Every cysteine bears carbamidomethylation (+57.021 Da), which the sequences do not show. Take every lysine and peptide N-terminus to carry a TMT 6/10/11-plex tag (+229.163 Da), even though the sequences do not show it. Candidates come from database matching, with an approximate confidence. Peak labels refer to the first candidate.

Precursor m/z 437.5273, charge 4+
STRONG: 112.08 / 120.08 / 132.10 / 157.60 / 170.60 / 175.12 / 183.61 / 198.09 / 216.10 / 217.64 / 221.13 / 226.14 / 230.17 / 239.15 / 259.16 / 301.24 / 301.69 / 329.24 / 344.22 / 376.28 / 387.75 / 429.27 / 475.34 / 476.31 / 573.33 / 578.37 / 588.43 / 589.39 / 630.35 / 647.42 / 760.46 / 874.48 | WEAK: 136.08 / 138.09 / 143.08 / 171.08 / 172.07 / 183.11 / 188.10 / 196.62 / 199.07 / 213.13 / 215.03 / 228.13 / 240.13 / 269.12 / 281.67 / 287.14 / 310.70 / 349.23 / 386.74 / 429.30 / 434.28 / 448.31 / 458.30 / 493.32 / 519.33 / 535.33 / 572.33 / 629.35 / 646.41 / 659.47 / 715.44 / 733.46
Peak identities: y1 +K at 376.28 | y2 +V at 475.34 | y3 +L at 588.43 | y4 +A at 659.47 | b1 +V at 329.24 | b2 +F at 476.31 | b3 +I at 589.39 | b4 +G at 646.41 | b5 +N at 760.46 | y6-NH3^2 at 429.27 | b2-H2O at 458.30 | a1 at 301.24 | a2 at 448.31 | int NTA-H2O at 269.12 | int NTA at 287.14 | imm(F) at 120.08 | whole tag at 230.17
Shortlist:
1. VFIGNLNTALVK, 90%
2. VFIGNLNTAIVK, 10%
PTMs: only the fixed ones
Theoretical neutral mass: 1746.0809 Da
Error: -0.5 ppm
Bond coverage: 9 of 11
Measured neutral mass: 1746.080 Da

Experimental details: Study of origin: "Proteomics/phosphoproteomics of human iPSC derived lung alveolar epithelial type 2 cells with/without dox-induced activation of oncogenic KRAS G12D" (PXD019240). Organism: Homo sapiens. Sample conditions: strain: iPSC line with NKX2-1 GFP and SFTPC tdTomato reporters; material: iPSC-derived alveolar epithelial type 2 cells; genotype: doxycycline-inducible KRAS G12D in AAVS1; extract: whole proteome; tmt mix: doxycycline vs vehicle. Digestion protease: trypsin. Which instrument? Q Exactive HF-X. The software merged each recognised isotope cluster into one peak at charge 1.